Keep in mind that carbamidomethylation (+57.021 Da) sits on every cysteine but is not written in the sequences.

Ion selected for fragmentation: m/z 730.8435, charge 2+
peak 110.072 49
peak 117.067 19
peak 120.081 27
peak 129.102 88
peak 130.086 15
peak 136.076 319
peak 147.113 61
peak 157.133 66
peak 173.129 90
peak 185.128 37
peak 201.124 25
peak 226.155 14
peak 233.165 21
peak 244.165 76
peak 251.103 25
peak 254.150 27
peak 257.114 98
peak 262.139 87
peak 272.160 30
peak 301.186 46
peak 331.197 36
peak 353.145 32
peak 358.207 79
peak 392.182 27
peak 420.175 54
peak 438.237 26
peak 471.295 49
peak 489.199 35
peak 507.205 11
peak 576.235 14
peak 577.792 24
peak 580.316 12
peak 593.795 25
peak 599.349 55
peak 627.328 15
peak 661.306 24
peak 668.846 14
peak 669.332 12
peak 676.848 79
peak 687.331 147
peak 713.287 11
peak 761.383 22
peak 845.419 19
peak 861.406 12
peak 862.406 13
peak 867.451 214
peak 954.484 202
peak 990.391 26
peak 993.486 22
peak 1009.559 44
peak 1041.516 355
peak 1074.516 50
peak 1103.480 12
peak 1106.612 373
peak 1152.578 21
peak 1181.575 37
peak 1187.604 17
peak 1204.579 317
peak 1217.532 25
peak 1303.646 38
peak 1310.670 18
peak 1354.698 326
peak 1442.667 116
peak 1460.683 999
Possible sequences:
1. (fo)-EVYSSHMQLGGPK - fairly confident, 90%
Precursor error: -2.8 ppm | Share of listed intensity explained: 63% | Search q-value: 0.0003 | Neutral mass: 1459.672 Da
Identified fragments:
m/z 1460.683: p
m/z 1041.516: y10
m/z 136.076: imm. Y
m/z 1204.579: y11
m/z 867.451: y8
m/z 954.484: y9
m/z 257.114: b2
m/z 129.102: y1-18
m/z 358.207: y4
m/z 244.165: y2
m/z 147.113: y1
m/z 599.349: y6
m/z 420.175: b3
m/z 471.295: y5
m/z 110.072: imm. H
m/z 301.186: y3
m/z 1303.646: y12
m/z 489.199: b4-18
m/z 392.182: a3
m/z 990.391: b8
m/z 251.103: internal YS
m/z 593.795: y11-18^2
m/z 1217.532: b11
m/z 130.086: y1-17
m/z 226.155: y2-18
m/z 576.235: b5-18
m/z 1103.480: b9
m/z 713.287: b6-18
m/z 507.205: b4

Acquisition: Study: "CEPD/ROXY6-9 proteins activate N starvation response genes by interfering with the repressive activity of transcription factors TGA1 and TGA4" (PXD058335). The origin of the sample is Arabidopsis thaliana. Digestion protease: trypsin. The instrument used was Q Exactive HF. These are deconvoluted peaks, so an ion of higher charge, the precursor included, can appear at its 1+ m/z.